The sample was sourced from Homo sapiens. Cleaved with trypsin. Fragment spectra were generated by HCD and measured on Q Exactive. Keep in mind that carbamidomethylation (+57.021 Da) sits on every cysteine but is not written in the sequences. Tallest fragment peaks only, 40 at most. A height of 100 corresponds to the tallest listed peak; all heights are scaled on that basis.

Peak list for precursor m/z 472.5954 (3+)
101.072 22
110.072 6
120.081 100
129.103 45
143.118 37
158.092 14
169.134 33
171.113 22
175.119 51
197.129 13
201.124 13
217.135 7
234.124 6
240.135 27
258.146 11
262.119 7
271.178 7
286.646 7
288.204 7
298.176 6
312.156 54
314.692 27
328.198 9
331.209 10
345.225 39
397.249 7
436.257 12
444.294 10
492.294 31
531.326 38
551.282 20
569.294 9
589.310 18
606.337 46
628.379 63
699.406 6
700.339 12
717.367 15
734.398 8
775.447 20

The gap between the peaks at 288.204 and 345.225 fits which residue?
The peaks are 57.021 apart, matching glycine (G) with residue mass 57.021.

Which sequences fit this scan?
EKPVDLQNFGLR, near certain

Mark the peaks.
175.119: y1 | 288.204: y2 | 345.225: y3 | 492.294: y4 | 606.337: y5 | 734.398: y6 | 258.146: b2 | 569.294: b5 | 158.092: y1-NH3 | 271.178: y2-NH3 | 328.198: y3-NH3 | 589.310: y5-NH3 | 717.367: y6-NH3 | 240.135: b2-H2O | 436.257: b4-H2O | 551.282: b5-H2O | 143.118: internal GL-CO | 169.134: internal PV-CO | 171.113: internal GL | 197.129: internal PV | 234.124: internal NF-CO | 262.119: internal NF | 312.156: internal PVD | 101.072: immonium Q | 120.081: immonium F

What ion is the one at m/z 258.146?
mz=258.146; ion=b2; description=the first 2 residues (EK), charge 1+